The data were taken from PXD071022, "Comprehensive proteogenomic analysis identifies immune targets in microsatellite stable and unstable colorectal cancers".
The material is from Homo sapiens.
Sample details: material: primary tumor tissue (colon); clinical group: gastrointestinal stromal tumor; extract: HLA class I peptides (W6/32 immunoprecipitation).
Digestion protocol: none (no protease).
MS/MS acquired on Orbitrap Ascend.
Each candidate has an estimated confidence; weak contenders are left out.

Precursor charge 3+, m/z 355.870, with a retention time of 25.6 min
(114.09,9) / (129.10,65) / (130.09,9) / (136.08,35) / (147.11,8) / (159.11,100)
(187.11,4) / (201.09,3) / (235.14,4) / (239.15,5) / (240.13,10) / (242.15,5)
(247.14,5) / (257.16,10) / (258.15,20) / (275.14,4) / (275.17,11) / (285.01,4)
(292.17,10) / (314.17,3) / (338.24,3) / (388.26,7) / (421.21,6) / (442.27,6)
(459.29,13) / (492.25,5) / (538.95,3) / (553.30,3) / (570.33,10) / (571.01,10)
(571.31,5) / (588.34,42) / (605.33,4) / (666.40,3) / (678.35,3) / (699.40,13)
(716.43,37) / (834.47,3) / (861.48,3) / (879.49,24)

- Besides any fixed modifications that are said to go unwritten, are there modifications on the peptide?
  No, none to report.

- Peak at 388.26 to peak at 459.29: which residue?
  The gap amounts to 71.03; the matching residue is alanine (A) at residue mass 71.04.

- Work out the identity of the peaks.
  {"y1-H2O": 129.10, "y1-NH3": 130.09, "Y immonium": 136.08, "y1": 147.11, "a2": 159.11, "b2": 187.11, "internal EA": 201.09, "internal IQ": 242.15, "y2-H2O": 257.16, "y2-NH3": 258.15, "y2": 275.17, "internal YK": 292.17, "internal EAI": 314.17, "y3": 388.26, "internal YKE": 421.21, "y4-NH3": 442.27, "y4": 459.29, "internal YKEA": 492.25, "y5-H2O": 570.33, "y5-NH3": 571.31, "y5": 588.34, "b6": 678.35, "y6-NH3": 699.40, "y6": 716.43, "y7-H2O": 861.48, "y7": 879.49}

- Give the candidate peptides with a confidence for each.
  SVYKEAIQK
Assignment confidence: 99%

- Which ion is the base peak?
  You are looking at a2 at m/z 159.11, which corresponds to the first 2 residues (SV), charge 1+, minus CO.